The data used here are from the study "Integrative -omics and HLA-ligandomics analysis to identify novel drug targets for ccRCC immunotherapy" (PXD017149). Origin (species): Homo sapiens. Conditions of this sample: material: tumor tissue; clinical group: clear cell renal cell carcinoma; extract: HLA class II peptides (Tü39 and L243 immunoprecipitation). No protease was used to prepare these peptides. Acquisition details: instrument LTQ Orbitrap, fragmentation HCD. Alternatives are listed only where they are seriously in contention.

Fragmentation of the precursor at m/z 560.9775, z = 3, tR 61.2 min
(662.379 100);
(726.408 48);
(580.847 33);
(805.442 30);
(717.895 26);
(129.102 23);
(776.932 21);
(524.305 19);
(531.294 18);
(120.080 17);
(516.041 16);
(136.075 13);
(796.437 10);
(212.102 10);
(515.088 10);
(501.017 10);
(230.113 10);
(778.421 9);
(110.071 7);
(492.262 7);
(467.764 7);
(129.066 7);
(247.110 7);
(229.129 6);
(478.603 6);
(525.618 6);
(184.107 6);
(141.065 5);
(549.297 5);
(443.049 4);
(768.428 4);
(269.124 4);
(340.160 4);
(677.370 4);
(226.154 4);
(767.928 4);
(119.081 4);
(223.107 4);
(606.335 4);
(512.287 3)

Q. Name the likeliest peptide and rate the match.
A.
1) AGTQYLLRTANRLFG | 0.99

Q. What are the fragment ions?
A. 662.379: y11^2; 726.408: y12^2; 580.847: y10^2; 805.442: y14^2; 717.895: y12-NH3^2; 776.932: y13^2; 524.305: y9^2; 120.080: imm(F); 136.075: imm(Y); 796.437: y14-H2O^2; 212.102: b3-H2O; 230.113: b3; 778.421: y7; 467.764: y8^2; 129.066: b2; 768.428: y13-H2O^2+i; 340.160: b4-H2O; 677.370: y6; 767.928: y13-H2O^2; 223.107: y2; 606.335: y5

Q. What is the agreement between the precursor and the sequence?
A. theoretical_mz=560.9775; error=0.0 ppm.

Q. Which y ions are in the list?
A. y2, y5, y6, y7, y8, y9, y10, y11, y12, y13 and y14.

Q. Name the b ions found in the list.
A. b2 and b3.